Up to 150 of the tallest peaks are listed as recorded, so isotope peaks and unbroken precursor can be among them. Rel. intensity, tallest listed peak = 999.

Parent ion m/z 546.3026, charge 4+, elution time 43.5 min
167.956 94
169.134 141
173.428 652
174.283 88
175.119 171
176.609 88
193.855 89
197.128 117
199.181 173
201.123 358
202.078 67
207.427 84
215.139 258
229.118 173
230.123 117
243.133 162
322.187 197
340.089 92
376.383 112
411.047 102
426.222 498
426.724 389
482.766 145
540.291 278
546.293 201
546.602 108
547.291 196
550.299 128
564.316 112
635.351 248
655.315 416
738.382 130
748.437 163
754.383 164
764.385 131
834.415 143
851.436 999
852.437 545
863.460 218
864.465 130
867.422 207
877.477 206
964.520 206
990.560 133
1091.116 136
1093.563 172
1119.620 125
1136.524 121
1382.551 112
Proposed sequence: VEIAHIAELIELPVDHVER (secure, 99%)
Mods: none; Molecular formula: C98H160N26O30; Precursor mass error: +0.9 ppm; Explained intensity: 60%; Backbone bonds with an ion: 10 of 18; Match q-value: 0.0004; Neutral mass: 2181.181 Da; Order not shown by the fragments: V1-E2, I3-H5, I6-E8, H16-E18
Fragment matches: internal PV-CO (169.134) | y1 (175.119) | internal PV (197.128) | a2 (201.123) | internal EI-CO (215.139) | b2 (229.118) | internal EI (243.133) | internal IAH (322.187) | y7 2+ (426.222) | y7 2+ isotope (426.724) | y8 2+ (482.766) | y4 (540.291) | b5 (550.299) | y5 (655.315) | y6 (754.383) | y7-NH3 (834.415) | y7 (851.436) | y7 isotope (852.437) | b8 (863.460) | b8 isotope (864.465) | y8 (964.520) | y9 (1093.563)

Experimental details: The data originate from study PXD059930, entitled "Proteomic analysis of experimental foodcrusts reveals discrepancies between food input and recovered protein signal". The protease used was trypsin. MS2 spectra: HCD, acquired on Orbitrap Fusion.